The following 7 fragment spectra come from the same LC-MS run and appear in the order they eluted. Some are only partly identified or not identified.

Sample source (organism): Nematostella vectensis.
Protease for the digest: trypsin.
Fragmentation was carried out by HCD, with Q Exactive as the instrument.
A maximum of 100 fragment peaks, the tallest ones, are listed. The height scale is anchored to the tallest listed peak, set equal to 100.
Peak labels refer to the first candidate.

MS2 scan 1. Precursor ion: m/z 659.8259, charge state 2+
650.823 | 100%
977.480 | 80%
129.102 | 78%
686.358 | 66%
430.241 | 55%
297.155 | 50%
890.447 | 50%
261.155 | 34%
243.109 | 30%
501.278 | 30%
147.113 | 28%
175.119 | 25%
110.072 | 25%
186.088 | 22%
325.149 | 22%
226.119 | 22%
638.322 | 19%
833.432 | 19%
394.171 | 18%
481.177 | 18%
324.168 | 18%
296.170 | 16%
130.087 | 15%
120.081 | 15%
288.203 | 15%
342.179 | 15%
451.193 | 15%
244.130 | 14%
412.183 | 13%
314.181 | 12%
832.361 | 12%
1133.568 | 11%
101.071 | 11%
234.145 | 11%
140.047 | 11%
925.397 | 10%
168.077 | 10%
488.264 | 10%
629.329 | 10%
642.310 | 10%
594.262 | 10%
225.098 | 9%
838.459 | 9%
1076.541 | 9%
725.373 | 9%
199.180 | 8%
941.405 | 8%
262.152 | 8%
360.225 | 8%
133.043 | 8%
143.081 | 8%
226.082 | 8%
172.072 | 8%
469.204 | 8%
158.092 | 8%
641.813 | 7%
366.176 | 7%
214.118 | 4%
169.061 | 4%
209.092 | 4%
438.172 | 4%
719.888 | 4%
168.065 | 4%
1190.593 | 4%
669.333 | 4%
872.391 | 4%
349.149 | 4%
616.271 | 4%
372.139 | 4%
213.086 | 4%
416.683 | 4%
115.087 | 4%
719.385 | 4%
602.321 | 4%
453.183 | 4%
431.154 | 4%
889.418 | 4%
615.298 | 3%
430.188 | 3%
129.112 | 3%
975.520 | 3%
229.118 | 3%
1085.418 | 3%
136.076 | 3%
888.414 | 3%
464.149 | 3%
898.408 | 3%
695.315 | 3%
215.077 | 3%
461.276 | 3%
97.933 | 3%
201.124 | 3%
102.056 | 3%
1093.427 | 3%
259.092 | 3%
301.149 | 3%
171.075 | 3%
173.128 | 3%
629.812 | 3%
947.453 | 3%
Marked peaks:
102.056,immonium E
110.072,immonium H
129.102,y1-H2O
130.087,y1-NH3
136.076,immonium Y
147.113,y1
215.077,b2
244.130,y2-NH3
261.155,y2
360.225,y3
453.183,a4
461.276,y4
464.149,b4-NH3
481.177,b4
488.264,y8^2+
594.262,b5
650.823,p-H2O^2+
695.315,b6
725.373,y6
838.459,y7
941.405,b8-H2O
975.520,y8
Likeliest peptide: (carb)-GNEHITYTVNK
Certainty: 75%

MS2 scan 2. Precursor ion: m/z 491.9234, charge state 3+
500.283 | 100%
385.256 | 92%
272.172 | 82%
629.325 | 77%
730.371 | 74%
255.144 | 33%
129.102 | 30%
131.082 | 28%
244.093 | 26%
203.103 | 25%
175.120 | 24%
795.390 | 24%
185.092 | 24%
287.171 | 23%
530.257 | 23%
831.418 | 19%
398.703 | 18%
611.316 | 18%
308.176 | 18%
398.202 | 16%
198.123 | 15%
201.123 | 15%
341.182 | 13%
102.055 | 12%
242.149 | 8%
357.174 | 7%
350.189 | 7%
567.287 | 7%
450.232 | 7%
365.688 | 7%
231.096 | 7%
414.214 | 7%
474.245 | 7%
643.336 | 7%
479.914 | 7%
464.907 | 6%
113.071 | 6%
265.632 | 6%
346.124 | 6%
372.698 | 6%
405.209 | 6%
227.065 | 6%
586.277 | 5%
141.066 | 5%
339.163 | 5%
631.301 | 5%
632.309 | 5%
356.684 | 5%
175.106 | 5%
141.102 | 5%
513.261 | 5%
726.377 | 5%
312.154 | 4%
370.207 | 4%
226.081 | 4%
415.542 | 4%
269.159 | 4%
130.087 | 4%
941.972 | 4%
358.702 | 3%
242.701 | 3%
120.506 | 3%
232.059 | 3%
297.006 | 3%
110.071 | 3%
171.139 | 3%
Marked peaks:
102.055,immonium E
131.082,a1
175.106,int(TT-CO)
175.120,y1
185.092,int(TT-H2O)
203.103,int(TT)
231.096,int(TE)
244.093,int(QD)
255.144,y2-NH3
265.632,b4^2+
269.159,b2-H2O
272.172,y2
287.171,b2
346.124,int(TED)
356.684,y6-H2O^2+
357.174,y6-NH3^2+
365.688,y6^2+
372.698,b6^2+
385.256,y3
398.202,b3-NH3
414.214,b7-H2O^2+
500.283,y4
530.257,b4
611.316,y5-H2O
629.325,y5
643.336,b5
726.377,b6-H2O
730.371,y6
831.418,y7
Likeliest peptide: (cam)-TKQDLTTEDIPR
Certainty: 50%
Runners-up: TK(cam)QDLTTEDIPR - 25%

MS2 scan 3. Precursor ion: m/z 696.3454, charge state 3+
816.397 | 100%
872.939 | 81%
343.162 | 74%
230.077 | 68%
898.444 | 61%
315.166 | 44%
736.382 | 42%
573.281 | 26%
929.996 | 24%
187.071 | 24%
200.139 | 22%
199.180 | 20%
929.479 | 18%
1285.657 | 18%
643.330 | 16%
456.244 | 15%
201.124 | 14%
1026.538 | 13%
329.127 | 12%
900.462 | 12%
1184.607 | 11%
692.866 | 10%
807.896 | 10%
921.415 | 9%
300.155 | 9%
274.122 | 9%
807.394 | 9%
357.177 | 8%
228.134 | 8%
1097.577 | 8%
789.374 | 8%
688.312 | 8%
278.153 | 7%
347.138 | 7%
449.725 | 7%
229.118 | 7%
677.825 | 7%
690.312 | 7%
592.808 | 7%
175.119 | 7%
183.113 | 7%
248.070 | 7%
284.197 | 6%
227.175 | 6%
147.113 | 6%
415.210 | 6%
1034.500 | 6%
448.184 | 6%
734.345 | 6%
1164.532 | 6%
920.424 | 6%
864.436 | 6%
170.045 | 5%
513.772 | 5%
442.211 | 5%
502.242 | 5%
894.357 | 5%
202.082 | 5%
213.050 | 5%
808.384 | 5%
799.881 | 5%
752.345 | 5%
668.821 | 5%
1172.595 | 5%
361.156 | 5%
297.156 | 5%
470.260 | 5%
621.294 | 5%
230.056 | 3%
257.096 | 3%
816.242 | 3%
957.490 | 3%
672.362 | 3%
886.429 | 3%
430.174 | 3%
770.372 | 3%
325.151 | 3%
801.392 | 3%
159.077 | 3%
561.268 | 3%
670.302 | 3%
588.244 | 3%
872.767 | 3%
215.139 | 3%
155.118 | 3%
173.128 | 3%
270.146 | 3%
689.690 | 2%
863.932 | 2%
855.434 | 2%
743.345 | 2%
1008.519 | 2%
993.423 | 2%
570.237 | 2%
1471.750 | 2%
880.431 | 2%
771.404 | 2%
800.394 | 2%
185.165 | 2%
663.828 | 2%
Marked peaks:
147.113,y1
159.077,int(SA)
173.128,int(VT-CO)
183.113,int(VT-H2O)
187.071,int(DA)
199.180,int(II-CO)
200.139,int(AK)
201.124,int(VT)
202.082,a2
227.175,int(II)
229.118,int(LD)
230.077,b2
248.070,int(C(cam)S)
274.122,int(IC(cam))
278.153,y2
300.155,int(LDA)
315.166,a3
325.151,b3-H2O
329.127,int(C(cam)SV-H2O)
343.162,b3
347.138,int(C(cam)SV)
361.156,int(IC(cam)S)
415.210,y3
448.184,int(C(cam)SVT)
449.725,y8^2+
456.244,b4
502.242,y4
513.772,y9^2+
573.281,y5
592.808,y11^2+
643.330,y12^2+
670.302,y6-H2O
688.312,y6
692.866,y13^2+
736.382,y14^2+
801.392,y7
807.394,y15-H2O^2+
807.896,y15-H2O^2+ M+1
816.397,y15^2+
863.932,y16-H2O^2+
872.939,y16^2+
880.431,y8-H2O
898.444,y8
929.479,y17^2+
1026.538,y9
1097.577,y10
1184.607,y11
1285.657,y12
1471.750,y14
Likeliest peptide: (carb)-GEIIC(cam)SVTSAKPLDASHMK
Certainty: 80%

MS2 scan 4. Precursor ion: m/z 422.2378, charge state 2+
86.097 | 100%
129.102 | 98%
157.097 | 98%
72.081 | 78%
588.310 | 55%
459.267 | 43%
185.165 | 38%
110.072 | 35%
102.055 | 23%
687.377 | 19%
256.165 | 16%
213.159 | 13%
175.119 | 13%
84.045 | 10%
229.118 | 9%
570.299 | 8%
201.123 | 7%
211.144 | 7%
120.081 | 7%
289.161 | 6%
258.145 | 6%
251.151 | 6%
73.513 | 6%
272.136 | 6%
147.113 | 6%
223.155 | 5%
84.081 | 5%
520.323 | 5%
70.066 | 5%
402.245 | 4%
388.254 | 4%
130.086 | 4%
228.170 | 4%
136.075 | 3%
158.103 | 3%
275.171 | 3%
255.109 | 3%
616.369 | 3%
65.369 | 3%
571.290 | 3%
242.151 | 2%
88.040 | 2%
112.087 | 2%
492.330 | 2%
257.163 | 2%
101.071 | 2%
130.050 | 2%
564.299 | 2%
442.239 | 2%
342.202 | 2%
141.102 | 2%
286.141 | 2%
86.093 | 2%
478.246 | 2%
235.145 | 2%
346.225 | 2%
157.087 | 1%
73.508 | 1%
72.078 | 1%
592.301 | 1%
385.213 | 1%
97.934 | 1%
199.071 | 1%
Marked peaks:
72.081,immonium V
84.045,immonium E-H2O
86.097,immonium L/I
102.055,immonium E
112.087,immonium R-NH3
129.102,a1
157.097,b1
175.119,y1
201.123,int(VE-CO)
228.170,a2
229.118,int(VE)
256.165,b2
272.136,y2-NH3
286.141,int(VEG)
289.161,y2
402.245,y3
442.239,y4-NH3
459.267,y4
570.299,y5-H2O
588.310,y5
687.377,y6
Likeliest peptide: (carb)-LVEGLNR
Certainty: 85%
Cleavages seen: 6 of 6
From protein: Tr-type G domain-containing protein (NEMVEDRAFT_v1g162182, A7RSB9)

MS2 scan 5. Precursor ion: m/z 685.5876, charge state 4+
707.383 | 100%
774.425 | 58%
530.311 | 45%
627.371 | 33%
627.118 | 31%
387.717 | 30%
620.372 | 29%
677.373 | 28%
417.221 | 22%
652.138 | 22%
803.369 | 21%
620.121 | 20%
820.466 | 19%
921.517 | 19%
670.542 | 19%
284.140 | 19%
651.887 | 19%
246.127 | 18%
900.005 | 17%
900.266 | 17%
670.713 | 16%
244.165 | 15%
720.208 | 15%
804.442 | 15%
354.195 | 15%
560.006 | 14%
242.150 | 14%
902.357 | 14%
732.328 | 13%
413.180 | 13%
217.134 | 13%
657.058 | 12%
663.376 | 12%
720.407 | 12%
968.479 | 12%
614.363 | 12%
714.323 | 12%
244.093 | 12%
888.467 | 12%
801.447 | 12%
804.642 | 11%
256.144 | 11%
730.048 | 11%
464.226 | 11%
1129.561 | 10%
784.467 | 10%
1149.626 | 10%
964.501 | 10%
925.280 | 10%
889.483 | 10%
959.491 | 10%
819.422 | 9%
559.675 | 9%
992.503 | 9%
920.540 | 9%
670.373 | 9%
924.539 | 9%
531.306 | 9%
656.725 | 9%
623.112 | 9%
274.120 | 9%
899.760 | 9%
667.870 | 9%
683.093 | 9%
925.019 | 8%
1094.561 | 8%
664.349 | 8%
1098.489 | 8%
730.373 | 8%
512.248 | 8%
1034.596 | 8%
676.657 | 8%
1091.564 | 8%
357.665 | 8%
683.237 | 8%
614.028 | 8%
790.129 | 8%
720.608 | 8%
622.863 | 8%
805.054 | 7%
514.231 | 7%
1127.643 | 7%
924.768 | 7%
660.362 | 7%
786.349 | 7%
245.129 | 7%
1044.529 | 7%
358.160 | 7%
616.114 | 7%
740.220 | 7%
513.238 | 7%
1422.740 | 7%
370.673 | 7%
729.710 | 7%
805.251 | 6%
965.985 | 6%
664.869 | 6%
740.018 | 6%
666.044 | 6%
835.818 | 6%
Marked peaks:
244.165,y2
246.127,a2
274.120,b2
354.195,y6^2+
357.665,b6-H2O^2+
358.160,b6-NH3^2+
413.180,int(PWE)
464.226,int(PQTH)
514.231,b4-NH3
707.383,y6
714.323,b6-H2O
732.328,b6
786.349,b7-NH3
803.369,b7
820.466,y7
921.517,y8
968.479,y16^2+
1034.596,y9
1149.626,y10
1422.740,y12
Likeliest peptide: C(cam)IKENSAPWETSWDLTLPQTHPK isolated at M+1
Certainty: 90%
Cleavages seen: 10 of 22
From protein: Phosphoglucomutase-2 (NEMVEDRAFT_v1g163252, A7RVP4)

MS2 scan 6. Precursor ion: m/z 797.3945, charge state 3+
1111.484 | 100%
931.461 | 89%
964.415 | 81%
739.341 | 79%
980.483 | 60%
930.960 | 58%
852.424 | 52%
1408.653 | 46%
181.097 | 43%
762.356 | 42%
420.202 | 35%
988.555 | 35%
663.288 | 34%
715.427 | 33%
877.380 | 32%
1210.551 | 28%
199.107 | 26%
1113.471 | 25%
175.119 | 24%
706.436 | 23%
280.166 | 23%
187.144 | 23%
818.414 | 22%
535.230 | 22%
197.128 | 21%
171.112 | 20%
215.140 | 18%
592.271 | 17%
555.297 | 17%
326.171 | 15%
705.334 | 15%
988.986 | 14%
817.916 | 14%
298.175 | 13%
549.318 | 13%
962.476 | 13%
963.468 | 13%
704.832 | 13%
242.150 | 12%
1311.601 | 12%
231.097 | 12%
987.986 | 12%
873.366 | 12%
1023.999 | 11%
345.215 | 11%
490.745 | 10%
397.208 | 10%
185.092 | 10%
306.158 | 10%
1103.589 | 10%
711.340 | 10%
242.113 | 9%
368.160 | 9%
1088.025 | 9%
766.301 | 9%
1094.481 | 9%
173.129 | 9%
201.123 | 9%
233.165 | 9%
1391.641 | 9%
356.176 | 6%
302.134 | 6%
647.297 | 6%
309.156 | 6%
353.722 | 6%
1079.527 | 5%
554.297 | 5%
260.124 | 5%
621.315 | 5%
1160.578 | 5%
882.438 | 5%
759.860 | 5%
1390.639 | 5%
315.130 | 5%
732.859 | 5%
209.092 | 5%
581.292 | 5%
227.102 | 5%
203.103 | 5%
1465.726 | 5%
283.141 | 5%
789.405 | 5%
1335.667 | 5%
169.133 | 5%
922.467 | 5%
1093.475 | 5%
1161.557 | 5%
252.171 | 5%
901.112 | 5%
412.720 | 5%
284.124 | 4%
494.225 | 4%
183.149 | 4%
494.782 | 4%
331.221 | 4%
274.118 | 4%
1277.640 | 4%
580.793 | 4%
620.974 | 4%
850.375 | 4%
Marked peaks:
175.119,y1
187.144,a2
197.128,b2-H2O
215.140,b2
326.171,b3-H2O
397.208,b4-H2O
494.782,y8^2+
549.318,y4
732.859,y12^2+
789.405,y13^2+
817.916,y14^2+
818.414,y14^2+ M+1
882.438,y15^2+
930.960,y16^2+
931.461,y16^2+ M+1
987.986,y17^2+
988.555,y8
1088.025,y19^2+
1103.589,y9
1335.667,y11
Likeliest peptide: LTEANPEGIETMDPVKDFNIR isolated at M+1
Certainty: 99%
Cleavages seen: 12 of 20
From protein: Uncharacterized protein (NEMVEDRAFT_v1g210670, A7SDN7)

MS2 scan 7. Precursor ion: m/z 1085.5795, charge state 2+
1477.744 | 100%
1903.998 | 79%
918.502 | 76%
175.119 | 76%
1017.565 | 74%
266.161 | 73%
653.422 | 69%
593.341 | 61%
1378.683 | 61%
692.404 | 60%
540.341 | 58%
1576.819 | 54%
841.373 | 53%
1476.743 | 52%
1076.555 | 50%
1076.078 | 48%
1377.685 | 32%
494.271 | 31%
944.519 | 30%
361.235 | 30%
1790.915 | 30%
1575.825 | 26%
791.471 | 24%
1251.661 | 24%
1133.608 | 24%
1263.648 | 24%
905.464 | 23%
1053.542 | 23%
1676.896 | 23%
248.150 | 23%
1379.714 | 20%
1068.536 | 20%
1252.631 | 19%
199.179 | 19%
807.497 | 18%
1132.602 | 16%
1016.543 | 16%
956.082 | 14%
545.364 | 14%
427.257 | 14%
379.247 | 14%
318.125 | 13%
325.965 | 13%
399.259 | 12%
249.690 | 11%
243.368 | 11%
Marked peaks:
175.119,y1
248.150,b2-H2O
266.161,b2
361.235,b3-H2O
379.247,b3
427.257,int(IDVV)
494.271,b4
593.341,b5
692.404,b6
791.471,b7
918.502,y8
1016.543,y18^2+
1017.565,y9
1076.078,p-H2O^2+
1076.555,p-NH3^2+
1132.602,y10
1133.608,y10 M+1
1251.661,b11
1263.648,y11
1378.683,y12
1477.744,y13
1576.819,y14
1790.915,y16
1903.998,y17
Likeliest peptide: HKIDVVVN(deam)MDVPFATIVDR isolated at M+1
Certainty: 85%
Cleavages seen: 12 of 18
From protein: GTP:AMP phosphotransferase, mitochondrial (NEMVEDRAFT_v1g184404, A7S170)